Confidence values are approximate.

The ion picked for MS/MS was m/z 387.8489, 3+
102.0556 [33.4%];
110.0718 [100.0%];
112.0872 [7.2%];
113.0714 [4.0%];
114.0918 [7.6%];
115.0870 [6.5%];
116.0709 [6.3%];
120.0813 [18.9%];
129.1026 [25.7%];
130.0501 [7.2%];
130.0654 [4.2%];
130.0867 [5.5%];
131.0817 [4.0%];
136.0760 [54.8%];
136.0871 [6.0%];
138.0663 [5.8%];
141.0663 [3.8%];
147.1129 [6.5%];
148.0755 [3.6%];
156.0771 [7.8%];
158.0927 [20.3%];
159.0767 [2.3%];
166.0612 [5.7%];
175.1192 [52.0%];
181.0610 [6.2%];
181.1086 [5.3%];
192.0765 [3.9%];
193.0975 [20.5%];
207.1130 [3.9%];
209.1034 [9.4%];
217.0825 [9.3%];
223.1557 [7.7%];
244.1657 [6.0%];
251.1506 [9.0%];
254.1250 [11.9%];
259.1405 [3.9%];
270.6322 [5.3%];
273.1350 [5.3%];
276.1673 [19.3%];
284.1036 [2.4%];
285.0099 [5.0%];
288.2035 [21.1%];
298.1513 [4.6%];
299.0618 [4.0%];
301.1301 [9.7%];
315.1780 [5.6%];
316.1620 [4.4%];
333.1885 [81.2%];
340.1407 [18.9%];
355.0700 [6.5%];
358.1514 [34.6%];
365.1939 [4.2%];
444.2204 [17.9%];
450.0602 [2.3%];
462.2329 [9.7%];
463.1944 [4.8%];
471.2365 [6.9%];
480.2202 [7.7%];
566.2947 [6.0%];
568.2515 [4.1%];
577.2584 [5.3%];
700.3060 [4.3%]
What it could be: {"GYHLNDEGTR": 0.99}
Mods: none
Molecular formula: C48H72N16O18
Precursor mass error: +3.3 ppm
Cleavages seen: 7 of 9
Protein match: Fibulin-1 (FBLN1, A0A3Q2GXX5)
Measured neutral mass: 1160.525 Da
Residues the ladder does not order: G1-H3
Labelled peaks: {"imm(E)": 102.06, "imm(H)": 110.07, "imm(R-NH3)": 112.09, "GT-CO internal": 131.08, "imm(Y)": 136.08, "GT-H2O internal": 141.07, "y1-NH3": 158.09, "GT internal": 159.08, "y1": 175.12, "a2": 193.10, "HL-CO internal": 223.16, "HL internal": 251.15, "y2-NH3": 259.14, "YH-CO internal": 273.14, "y2": 276.17, "YH internal": 301.13, "y3-H2O": 315.18, "y3-NH3": 316.16, "y3": 333.19, "b3-H2O": 340.14, "b3": 358.15, "HLN internal": 365.19, "y4-H2O": 444.22, "y4": 462.23, "b4": 471.24, "HLND internal": 480.22, "b5-NH3": 568.25, "y5": 577.26, "b6": 700.31}

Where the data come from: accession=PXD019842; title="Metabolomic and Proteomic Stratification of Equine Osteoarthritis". The sample was taken from Equus caballus. Recorded for this sample: material: synovial fluid; extract: ProteoMiner depleted. enzyme=trypsin. The instrument in this experiment was Q Exactive.